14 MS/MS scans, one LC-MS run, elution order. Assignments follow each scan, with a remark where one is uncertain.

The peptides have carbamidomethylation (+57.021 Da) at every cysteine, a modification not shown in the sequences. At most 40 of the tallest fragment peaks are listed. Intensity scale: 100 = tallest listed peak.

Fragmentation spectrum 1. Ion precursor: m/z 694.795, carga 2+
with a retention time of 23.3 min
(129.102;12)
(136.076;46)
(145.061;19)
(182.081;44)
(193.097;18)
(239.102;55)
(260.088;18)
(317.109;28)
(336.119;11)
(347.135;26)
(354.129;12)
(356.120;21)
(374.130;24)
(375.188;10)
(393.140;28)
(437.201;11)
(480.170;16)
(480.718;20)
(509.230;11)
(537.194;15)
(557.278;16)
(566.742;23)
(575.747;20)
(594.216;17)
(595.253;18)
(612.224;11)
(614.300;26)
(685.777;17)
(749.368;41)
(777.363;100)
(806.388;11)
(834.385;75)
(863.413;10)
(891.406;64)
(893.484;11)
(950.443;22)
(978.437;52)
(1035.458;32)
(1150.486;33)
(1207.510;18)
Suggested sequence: GGSR(me2)GGGGYGGSGDGY
Probability: 0.80
Annotation:
777.363	b9
834.385	b10
891.406	b11
239.102	y2
978.437	b12
136.076	imm Y
182.081	y1
749.368	a9
1150.486	b14
1035.458	b13
317.109	int GSGD
393.140	y4-H2O
614.300	b8
566.742	b14-H2O++
950.443	a12
575.747	b14++
480.718	b12-H2O++
145.061	int GS
595.253	b15-H2O++
1207.510	b15
260.088	int SGD
594.216	y7-H2O
480.170	y5-H2O
557.278	b7
537.194	y6-H2O
354.129	y3
437.201	b11-H2O++
509.230	b13-H2O++
336.119	y3-H2O
806.388	a10
612.224	y7
863.413	a11

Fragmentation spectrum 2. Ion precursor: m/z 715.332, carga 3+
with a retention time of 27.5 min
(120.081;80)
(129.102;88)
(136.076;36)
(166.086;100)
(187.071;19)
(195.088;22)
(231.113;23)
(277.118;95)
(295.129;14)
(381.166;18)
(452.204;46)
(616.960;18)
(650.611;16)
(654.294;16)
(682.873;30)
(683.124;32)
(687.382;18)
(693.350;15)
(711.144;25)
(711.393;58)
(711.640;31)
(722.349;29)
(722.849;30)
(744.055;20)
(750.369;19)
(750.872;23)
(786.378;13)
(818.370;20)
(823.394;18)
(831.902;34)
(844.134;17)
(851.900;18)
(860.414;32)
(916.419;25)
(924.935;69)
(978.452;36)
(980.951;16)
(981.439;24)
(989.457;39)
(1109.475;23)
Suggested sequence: GGTGKKSHNKQFDNYGEEF picked at isotope +1
Probability: 0.90
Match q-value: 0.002
Annotation:
166.086	y1
277.118	y2-H2O
120.081	imm F
924.935	b17++
989.457	b18++
136.076	imm Y
831.902	b15++
860.414	b16++
916.419	b17-NH3++
750.872	b14++ isotope
187.071	int GE
750.369	b14++
823.394	b15-NH3++
851.900	b16-NH3++
980.951	b18-NH3++
693.350	b13++
295.129	y2

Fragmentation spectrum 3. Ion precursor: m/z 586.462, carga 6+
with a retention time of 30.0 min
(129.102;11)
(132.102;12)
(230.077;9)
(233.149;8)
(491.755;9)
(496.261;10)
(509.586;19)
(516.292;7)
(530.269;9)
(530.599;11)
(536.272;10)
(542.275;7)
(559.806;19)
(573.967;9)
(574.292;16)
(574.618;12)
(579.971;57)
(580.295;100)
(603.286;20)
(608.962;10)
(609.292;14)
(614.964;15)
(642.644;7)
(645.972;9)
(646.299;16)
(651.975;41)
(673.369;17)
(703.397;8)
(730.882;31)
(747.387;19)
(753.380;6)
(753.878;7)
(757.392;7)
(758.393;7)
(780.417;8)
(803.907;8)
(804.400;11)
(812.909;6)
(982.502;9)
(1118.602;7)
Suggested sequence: SERRERREGPGSEPDSQVDGGLSGASLGEKKEL picked at isotope +1
Probability: 0.90
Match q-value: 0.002
Annotation:
651.975	b17+++
730.882	y15++
559.806	y11++
509.586	b13+++
673.369	y14++
609.292	b16+++
132.102	y1
230.077	int DGG
780.417	y16++
703.397	y6
1118.602	y11
516.292	y10++

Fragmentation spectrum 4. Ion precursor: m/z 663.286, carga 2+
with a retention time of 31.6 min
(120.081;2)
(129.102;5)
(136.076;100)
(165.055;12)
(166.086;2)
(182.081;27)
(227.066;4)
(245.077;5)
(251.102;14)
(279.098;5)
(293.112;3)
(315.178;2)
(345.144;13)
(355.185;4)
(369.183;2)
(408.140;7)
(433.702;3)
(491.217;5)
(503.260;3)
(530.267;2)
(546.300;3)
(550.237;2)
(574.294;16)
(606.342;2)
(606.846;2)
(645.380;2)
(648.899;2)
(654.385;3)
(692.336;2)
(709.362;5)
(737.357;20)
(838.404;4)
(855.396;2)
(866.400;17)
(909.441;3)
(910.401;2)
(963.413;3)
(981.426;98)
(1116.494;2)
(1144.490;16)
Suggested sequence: ASRSTAYEDYY
Probability: 0.99
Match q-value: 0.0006
Annotation:
136.076	imm Y
981.426	b9
182.081	y1
737.357	b7
866.400	b8
574.294	b6
1144.490	b10
251.102	int DY-CO
345.144	y2
408.140	int YED
245.077	int ED
491.217	b9++
279.098	int DY
709.362	a7
838.404	a8
227.066	int ED-H2O
963.413	b9-H2O
293.112	int YE
503.260	b5
433.702	b8++
546.300	a6
1116.494	a10
315.178	b3
369.183	b7++

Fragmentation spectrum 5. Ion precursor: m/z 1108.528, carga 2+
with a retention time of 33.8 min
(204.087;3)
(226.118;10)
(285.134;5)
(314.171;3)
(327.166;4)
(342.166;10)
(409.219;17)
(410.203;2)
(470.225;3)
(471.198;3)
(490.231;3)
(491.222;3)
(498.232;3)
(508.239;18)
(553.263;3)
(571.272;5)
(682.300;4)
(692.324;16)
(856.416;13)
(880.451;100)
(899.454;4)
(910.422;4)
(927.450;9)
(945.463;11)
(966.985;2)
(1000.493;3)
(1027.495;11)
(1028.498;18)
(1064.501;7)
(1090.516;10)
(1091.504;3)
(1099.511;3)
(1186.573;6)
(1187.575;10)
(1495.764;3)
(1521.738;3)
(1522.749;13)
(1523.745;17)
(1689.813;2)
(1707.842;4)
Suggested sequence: HFADSKQNVPSGGPVPSPQTY picked at isotope +3
Probability: 0.70
Not ruled out: HFADSKQN(deam)VPSGGPVPSPQTY picked at isotope +2 (prob. 0.15); HFADSKQ(deam)NVPSGGPVPSPQTY picked at isotope +2 (prob. 0.05)
A deamidated peptide is hard to tell from a heavier isotope of the unmodified one.
Annotation (first sequence):
1028.498	b9 isotope
508.239	y4
1523.745	b15 2nd isotope
692.324	y6
1522.749	b15 isotope
1027.495	b9
945.463	y9
1187.575	y12 isotope
927.450	y9-H2O
1186.573	y12
285.134	b2
327.166	int PQT
910.422	b8-H2O
1521.738	b15
490.231	y4-H2O
471.198	b4
410.203	int PSPQ

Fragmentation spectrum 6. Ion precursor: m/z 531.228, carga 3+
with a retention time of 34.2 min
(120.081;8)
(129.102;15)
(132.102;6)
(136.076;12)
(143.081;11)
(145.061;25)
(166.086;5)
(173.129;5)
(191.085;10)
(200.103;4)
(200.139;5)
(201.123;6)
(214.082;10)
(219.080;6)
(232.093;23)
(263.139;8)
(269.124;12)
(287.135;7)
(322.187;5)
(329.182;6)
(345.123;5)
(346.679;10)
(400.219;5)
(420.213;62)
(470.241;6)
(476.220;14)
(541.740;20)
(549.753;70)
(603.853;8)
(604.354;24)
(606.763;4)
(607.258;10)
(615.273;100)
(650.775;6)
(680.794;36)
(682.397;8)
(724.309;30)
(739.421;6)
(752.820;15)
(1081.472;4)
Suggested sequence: SGSMMGSDMRTERF
Probability: 0.99
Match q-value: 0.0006
Annotation:
615.273	y10++
549.753	y9++
420.213	y6++
680.794	y11++
724.309	y12++
145.061	b2
232.093	b3
752.820	y13++
191.085	int SM-CO
214.082	b3-H2O
120.081	imm F
219.080	int SM
322.187	y2
166.086	y1
345.123	b4-H2O
606.763	y10-NH3++
1081.472	y9-NH3

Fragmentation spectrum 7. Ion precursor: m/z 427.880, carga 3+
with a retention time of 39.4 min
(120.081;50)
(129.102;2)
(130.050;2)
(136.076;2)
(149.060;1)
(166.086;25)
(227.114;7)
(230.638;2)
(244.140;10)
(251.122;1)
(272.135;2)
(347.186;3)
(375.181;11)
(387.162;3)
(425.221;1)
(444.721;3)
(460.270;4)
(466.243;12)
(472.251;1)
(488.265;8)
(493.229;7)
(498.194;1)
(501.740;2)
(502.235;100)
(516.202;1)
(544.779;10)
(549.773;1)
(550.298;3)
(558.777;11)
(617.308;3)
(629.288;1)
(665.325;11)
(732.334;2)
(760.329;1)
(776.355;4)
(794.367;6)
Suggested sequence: SRMLEDRDLF
Probability: 0.99
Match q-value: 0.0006
Annotation:
502.235	b8++
120.081	imm F
166.086	y1
558.777	b9++
375.181	b3
665.325	y5
244.140	b2
488.265	b4
227.114	b2-NH3
493.229	b8-H2O++
794.367	y6
776.355	y6-H2O
460.270	a4
444.721	b7++
617.308	b5
550.298	y4
347.186	a3
387.162	int DRD
732.334	b6
272.135	int DR
516.202	int EDRD
549.773	b9-H2O++

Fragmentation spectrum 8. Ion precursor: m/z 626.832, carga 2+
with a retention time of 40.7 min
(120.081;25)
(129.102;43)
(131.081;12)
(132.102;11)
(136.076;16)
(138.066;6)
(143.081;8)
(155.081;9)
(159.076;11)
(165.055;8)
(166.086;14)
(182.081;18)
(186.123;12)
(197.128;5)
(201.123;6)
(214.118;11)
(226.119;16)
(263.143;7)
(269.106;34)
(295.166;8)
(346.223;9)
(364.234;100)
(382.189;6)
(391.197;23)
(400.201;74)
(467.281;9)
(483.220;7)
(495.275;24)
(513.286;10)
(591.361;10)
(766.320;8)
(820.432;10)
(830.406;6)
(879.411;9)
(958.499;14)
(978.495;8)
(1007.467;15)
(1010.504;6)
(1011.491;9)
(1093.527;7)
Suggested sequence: AAVTEDKYEIL picked at isotope +1
Probability: 0.60
Not ruled out: IKPGAEQSFLY (prob. 0.20)
Another sequence also explains some of the peaks.
Annotation (first sequence):
136.076	imm Y
1007.467	b9
132.102	y1
143.081	b2
1010.504	y8

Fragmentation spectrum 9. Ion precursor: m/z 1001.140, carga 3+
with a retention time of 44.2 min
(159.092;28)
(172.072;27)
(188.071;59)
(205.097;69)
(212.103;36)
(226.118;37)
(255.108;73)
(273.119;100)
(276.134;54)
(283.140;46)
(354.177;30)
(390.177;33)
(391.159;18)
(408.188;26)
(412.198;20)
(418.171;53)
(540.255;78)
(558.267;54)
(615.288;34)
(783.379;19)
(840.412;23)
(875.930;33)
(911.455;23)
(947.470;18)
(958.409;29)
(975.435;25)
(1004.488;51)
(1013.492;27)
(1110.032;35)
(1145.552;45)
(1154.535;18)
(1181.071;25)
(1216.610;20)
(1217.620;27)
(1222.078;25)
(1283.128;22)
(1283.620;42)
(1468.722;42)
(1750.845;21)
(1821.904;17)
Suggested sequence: GNTYPQWQPPAPHDPSKAAAAAADPNAAW picked at isotope +1
Probability: 0.90
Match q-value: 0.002
Annotation:
273.119	b3
540.255	int PQWQ
255.108	b3-H2O
205.097	y1
276.134	y2
558.267	y5
418.171	b4-H2O
1004.488	y21-H2O++
283.140	int PNA
1283.620	y25++ isotope
226.118	int PQ
212.103	int PN
615.288	int PPAPHD
354.177	int PNAA
958.409	b8-NH3
159.092	imm W
1013.492	y21++
172.072	b2
1222.078	b24++
975.435	b8
1283.128	y25++
412.198	int PQW

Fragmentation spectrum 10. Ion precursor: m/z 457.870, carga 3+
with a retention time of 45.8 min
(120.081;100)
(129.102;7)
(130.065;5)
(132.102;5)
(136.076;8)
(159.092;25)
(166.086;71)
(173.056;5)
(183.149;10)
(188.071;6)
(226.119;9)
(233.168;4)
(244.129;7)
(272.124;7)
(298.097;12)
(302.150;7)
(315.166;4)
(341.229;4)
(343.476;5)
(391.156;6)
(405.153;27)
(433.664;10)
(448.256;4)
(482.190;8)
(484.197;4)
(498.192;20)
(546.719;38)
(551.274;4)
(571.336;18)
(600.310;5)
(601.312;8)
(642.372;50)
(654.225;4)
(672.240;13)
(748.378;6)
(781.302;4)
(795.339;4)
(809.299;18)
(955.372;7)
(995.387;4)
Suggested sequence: HCESSAHWPIF picked at isotope +1
Probability: 0.99
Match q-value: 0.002
Annotation:
120.081	imm F
166.086	y1
546.719	b9++
405.153	b7++
159.092	imm W
498.192	b8++
809.299	b7
672.240	b6
298.097	b2
654.225	b6-H2O
995.387	b8
781.302	a7

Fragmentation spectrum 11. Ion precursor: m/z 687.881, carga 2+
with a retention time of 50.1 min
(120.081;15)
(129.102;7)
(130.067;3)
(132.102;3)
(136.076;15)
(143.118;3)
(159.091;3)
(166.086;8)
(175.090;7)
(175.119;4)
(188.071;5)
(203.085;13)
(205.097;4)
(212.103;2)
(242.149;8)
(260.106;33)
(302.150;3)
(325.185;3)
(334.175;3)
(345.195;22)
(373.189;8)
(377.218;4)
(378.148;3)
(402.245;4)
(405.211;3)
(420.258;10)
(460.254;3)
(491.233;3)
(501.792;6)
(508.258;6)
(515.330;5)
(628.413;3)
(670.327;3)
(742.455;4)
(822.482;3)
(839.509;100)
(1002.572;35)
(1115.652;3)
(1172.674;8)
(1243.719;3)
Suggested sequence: MAGLYPNLIQVR
Probability: 0.99
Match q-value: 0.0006
Annotation:
839.509	y7
1002.572	y8
260.106	b3
345.195	a4
136.076	imm Y
203.085	b2
420.258	y7++
373.189	b4
1172.674	y10
242.149	int IQ
175.090	a2
501.792	y8++
515.330	y4
402.245	y3
175.119	y1
742.455	y6
405.211	int AGLY
822.482	y7-NH3
628.413	y5
1115.652	y9
1243.719	y11
325.185	int PNL
334.175	int GLY
212.103	int PN

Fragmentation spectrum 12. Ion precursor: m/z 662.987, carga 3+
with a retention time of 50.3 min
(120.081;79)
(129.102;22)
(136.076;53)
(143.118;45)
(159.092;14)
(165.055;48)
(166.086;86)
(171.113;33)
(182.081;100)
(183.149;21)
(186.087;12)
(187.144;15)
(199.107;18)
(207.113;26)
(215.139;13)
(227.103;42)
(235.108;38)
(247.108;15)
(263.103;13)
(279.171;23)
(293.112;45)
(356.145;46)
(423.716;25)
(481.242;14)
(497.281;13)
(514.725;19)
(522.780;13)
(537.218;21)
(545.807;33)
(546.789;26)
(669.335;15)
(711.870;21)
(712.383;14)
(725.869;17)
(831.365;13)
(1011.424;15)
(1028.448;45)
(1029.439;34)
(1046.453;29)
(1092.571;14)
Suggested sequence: N(deam)FGQKEKPYFPIPEEY
Probability: 0.90
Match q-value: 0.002
Annotation:
182.081	y1
120.081	imm F
136.076	imm Y
356.145	int PEE
293.112	y2-H2O
235.108	a2
537.218	y4
725.869	b12++
669.335	b11++
263.103	b2

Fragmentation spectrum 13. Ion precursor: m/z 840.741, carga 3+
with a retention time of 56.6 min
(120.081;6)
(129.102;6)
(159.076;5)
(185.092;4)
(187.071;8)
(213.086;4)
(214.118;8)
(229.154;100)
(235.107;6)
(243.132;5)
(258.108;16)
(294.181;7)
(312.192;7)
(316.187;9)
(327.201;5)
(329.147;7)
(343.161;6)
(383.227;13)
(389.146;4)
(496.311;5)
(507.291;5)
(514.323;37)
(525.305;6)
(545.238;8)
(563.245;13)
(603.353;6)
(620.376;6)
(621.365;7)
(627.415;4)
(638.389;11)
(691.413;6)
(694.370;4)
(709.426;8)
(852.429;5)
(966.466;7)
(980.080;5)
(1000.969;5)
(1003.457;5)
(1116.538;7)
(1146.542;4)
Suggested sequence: DAAMEDLTRLKETIDNN(deam)SVSSPL
Probability: 0.50
Not ruled out: DAAMEDLTRLKETIDN(deam)NSVSSPL (prob. 0.40)
Annotation (first sequence):
229.154	y2
258.108	b3
316.187	y3
187.071	b2
1116.538	b10
966.466	b17++
343.161	int IDN
1003.457	b9
159.076	a2
1000.969	b18-H2O++
1146.542	b21++
185.092	int SP
389.146	b4

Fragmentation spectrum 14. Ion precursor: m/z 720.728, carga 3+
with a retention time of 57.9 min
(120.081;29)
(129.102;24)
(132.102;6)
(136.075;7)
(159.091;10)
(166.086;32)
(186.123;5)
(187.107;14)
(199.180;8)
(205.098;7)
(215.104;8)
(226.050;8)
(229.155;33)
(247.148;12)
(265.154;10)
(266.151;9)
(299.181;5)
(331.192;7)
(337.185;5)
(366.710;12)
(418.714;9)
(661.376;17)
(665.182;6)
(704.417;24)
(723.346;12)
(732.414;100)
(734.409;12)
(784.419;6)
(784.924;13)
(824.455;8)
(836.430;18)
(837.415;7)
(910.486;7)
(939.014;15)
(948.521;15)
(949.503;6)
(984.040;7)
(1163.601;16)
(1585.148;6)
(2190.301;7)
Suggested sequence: RAAPPPAAPPASAGAGNLLVDVF picked at isotope +1
Probability: 0.90
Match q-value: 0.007
Annotation:
732.414	b8
166.086	y1
120.081	imm F
704.417	a8
661.376	b7
187.107	int VD-CO
784.924	b18++ isotope
366.710	b8++
247.148	b5++
265.154	y2
266.151	int APP
215.104	int VD
331.192	b7++
784.419	b18++
337.185	int AAPP
299.181	b3

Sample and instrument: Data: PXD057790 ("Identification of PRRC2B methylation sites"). Species sampled: Homo sapiens. Anti-HA immunoprecipitation from HEK 293T cells; S-trap digestion with chymotrypsin, reduction and alkylation, Oasis HLB cleanup; nanoAcquity nanoLC on Q Exactive Plus, DDA Top10; Proteome Discoverer search for arginine methylation. Conditions of this sample: strain: HEK 293T; extract: chymotrypsin digest. enzyme=chymotrypsin. Fragmentation type: HCD.